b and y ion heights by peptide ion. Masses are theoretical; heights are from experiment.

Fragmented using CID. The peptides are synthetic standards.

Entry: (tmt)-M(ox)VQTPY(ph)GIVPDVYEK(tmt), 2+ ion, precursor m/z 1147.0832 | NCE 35
376.276 : 150 = y1
377.206 : 60 = b1
476.274 : 80 = b2
505.318 : 70 = y2
539.803 : 20 = y7^2
604.333 : 170 = b3
668.382 : 130 = y3
705.380 : 320 = b4
746.370 : 10 = y10^2
767.450 : 460 = y4
794.897 : 20 = y11^2
802.433 : 20 = b5
845.421 : 20 = y12^2
882.477 : 30 = y5
958.984 : 80 = y14^2
979.530 : 999 = y6
1045.463 : 70 = b6
1078.598 : 240 = y7
1102.484 : 160 = b7
1191.682 : 40 = y8
1215.568 : 110 = b8
1248.704 : 80 = y9
1314.637 : 350 = b9
1491.733 : 130 = y10
1526.716 : 150 = b11
1588.786 : 599 = y11
1625.785 : 30 = b12
1689.834 : 160 = y12
1788.848 : 10 = b13
1916.961 : 90 = y14
1917.891 : 80 = b14

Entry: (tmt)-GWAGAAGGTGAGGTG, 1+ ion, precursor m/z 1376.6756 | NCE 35
473.271 : 310 = b2
544.308 : 410 = b3
577.258 : 10 = y8
601.330 : 589 = b4
634.279 : 20 = y9
672.367 : 999 = b5
705.316 : 30 = y10
743.404 : 949 = b6
800.425 : 490 = b7
833.375 : 30 = y12
857.447 : 450 = b8
904.412 : 40 = y13
958.494 : 539 = b9
1015.516 : 649 = b10
1086.553 : 909 = b11
1090.491 : 50 = y14
1143.574 : 480 = b12
1200.596 : 410 = b13
1301.644 : 490 = b14

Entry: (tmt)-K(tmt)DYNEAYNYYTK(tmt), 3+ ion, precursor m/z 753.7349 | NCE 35
294.218 : 10 = b1^2
351.731 : 270 = b2^2
376.276 : 110 = y1
433.263 : 40 = b3^2
459.250 : 10 = y5^2
477.323 : 270 = y2
490.284 : 90 = b4^2
540.782 : 140 = y6^2
554.806 : 360 = b5^2
576.300 : 90 = y7^2
587.428 : 20 = b1
590.324 : 430 = b6^2
640.387 : 490 = y3
671.856 : 460 = b7^2
702.455 : 60 = b2
728.877 : 999 = b8^2
803.450 : 280 = y4
810.409 : 599 = b9^2
865.518 : 10 = b3
891.941 : 210 = b10^2
917.493 : 250 = y5
942.464 : 80 = b11^2
979.561 : 20 = b4
1080.556 : 130 = y6
1108.604 : 40 = b5
1151.593 : 70 = y7
1179.641 : 60 = b6
1280.636 : 10 = y8
1342.704 : 30 = b7
1456.747 : 10 = b8
1557.742 : 30 = y10

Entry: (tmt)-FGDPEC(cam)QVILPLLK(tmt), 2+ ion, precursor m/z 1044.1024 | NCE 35
376.276 : 110 = y1
377.239 : 50 = b1
434.260 : 40 = b2
489.360 : 70 = y2
549.287 : 999 = b3
602.444 : 20 = y3
646.340 : 20 = b4
699.497 : 609 = y4
775.382 : 60 = b5
812.581 : 270 = y5
925.665 : 150 = y6
935.413 : 20 = b6
1024.733 : 50 = y7
1063.472 : 100 = b7
1152.792 : 30 = y8
1162.540 : 160 = b8
1275.624 : 200 = b9
1312.822 : 40 = y9
1388.708 : 340 = b10
1538.918 : 729 = y11
1598.845 : 40 = b12
1710.966 : 30 = y13
1711.929 : 50 = b13

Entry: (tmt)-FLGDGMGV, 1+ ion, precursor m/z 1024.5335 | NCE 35
377.239 : 100 = b1
490.323 : 130 = b2
547.344 : 70 = b3
648.302 : 20 = y7
662.371 : 999 = b4
719.393 : 170 = b5
850.433 : 330 = b6
907.455 : 190 = b7

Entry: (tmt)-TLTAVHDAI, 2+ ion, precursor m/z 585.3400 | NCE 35
426.761 : 200 = b6^2
455.225 : 100 = y4
484.274 : 999 = b7^2
519.793 : 899 = b8^2
545.350 : 20 = b3
554.293 : 20 = y5
616.387 : 80 = b4
715.455 : 340 = b5
852.514 : 30 = b6

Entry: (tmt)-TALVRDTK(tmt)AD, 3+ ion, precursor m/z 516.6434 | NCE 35
205.082 : 41 = y2
331.218 : 122 = b1
385.758 : 408 = b5^2
389.711 : 20 = y5^2
402.255 : 856 = b2
443.271 : 795 = b6^2
467.761 : 122 = y6^2
493.795 : 183 = b7^2
562.340 : 265 = y3
573.838 : 143 = y8^2
609.356 : 285 = y9^2
614.407 : 530 = b4
663.387 : 999 = y4
672.424 : 41 = b8^2
778.414 : 448 = y5
885.536 : 61 = b6
986.583 : 20 = b7